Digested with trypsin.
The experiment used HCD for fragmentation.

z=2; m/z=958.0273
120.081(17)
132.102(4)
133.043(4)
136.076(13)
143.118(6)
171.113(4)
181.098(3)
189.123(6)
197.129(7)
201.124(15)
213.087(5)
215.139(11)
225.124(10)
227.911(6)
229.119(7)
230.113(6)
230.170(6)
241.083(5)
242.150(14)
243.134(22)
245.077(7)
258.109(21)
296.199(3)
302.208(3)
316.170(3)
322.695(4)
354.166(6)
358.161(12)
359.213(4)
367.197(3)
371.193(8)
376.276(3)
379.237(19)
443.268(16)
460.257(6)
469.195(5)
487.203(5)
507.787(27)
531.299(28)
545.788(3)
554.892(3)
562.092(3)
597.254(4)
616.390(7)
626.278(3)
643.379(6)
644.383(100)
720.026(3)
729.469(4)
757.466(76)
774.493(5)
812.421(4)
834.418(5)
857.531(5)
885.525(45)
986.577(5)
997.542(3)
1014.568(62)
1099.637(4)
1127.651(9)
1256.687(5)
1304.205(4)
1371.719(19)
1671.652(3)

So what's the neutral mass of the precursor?
1914.040 Da, which is the difference m/z − 1.00728 multiplied by 2.

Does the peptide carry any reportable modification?
Yes, a TMT 6/10/11-plex tag on the N-terminus.

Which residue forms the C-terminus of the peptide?
The residue is leucine or isoleucine (L/I).

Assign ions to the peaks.
132.102: y1 | 171.113: y2-18 | 189.123: y2 | 201.124: internal DL-28 | 215.139: internal EL-28 | 225.124: internal EL-18 | 229.119: internal DL | 230.113: internal QE-28 | 230.170: tag ion | 242.150: internal LQ | 243.134: internal EL | 245.077: internal ED | 258.109: internal QE | 302.208: y3 | 358.161: internal LED | 359.213: b1 | 371.193: internal LQE | 460.257: b2 | 487.203: internal ELED | 531.299: b3 | 616.390: a4 | 644.383: b4 | 729.469: a5 | 757.466: b5 | 857.531: a6 | 885.525: b6 | 986.577: a7 | 997.542: b7-17 | 1014.568: b7 | 1127.651: b8 | 1256.687: b9 | 1371.719: b10

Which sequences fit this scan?
- (tmt)-ETALLQELEDLELGI (firm, 99%)

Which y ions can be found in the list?
y1, y2 and y3.

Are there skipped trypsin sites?
None.

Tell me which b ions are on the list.
b1, b2, b3, b4, b5, b6, b7, b8, b9 and b10.